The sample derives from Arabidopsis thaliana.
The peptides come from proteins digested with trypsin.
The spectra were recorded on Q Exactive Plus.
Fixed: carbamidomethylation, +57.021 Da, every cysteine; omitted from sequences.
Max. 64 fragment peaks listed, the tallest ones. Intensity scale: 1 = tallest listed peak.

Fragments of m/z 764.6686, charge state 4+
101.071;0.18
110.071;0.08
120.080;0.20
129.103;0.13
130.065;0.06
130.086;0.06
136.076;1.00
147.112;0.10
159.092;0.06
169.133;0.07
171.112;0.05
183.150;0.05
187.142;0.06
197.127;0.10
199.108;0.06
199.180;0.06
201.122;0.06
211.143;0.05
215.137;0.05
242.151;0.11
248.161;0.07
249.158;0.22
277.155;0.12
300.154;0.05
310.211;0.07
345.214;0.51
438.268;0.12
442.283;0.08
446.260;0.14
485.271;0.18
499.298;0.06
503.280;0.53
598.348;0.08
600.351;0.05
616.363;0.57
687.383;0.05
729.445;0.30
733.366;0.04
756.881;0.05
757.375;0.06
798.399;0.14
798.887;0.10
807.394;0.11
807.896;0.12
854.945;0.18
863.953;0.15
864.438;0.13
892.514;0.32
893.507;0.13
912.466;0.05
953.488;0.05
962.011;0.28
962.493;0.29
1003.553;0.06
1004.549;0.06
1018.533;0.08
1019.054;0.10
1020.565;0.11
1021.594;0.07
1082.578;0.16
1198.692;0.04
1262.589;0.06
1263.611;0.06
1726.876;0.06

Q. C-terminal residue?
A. Lysine, K.

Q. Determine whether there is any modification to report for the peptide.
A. Negative.

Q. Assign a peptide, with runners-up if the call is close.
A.
1) YLASDHFTLVDLHTIPVIQYLLGTPTK, probability 99%

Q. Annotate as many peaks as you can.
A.
147.112  y1
248.161  y2
345.214  y3
446.260  y4
503.280  y5
616.363  y6
729.445  y7
892.514  y8
1020.565  y9
277.155  b2
1262.589  b11
756.881  b13++
807.394  b14++
1726.876  b15
863.953  b15++
912.466  b16++
962.011  b17++
1018.533  b18++
1082.578  b19++
129.103  y1-H2O
130.086  y1-NH3
485.271  y5-H2O
598.348  y6-H2O
1003.553  y9-NH3
798.399  b14-H2O++
854.945  b15-H2O++
249.158  a2
169.133  internal PV-CO
171.112  internal LG
183.150  internal IP-CO
187.142  internal TL-CO
197.127  internal PV
199.108  internal TP
211.143  internal IP
215.137  internal TL
242.151  internal IQ
300.154  internal TPT
310.211  internal IPV
438.268  internal PVIQ
101.071  Imm-Q
110.071  Imm-H
120.080  Imm-F
136.076  Imm-Y
807.896  b14++ isotope
1004.549  y9-NH3 isotope

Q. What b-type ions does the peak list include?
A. b2, b11, b13, b14, b15, b16, b17, b18 and b19.

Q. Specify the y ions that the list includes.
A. y1, y2, y3, y4, y5, y6, y7, y8 and y9.

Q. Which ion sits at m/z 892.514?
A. m/z 892.514, ion y8, the last 8 residues (YLLGTPTK), charge 1+.

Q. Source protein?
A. Glutathione S-transferase F6 (GSTF6, P42760), residues 156 to 182.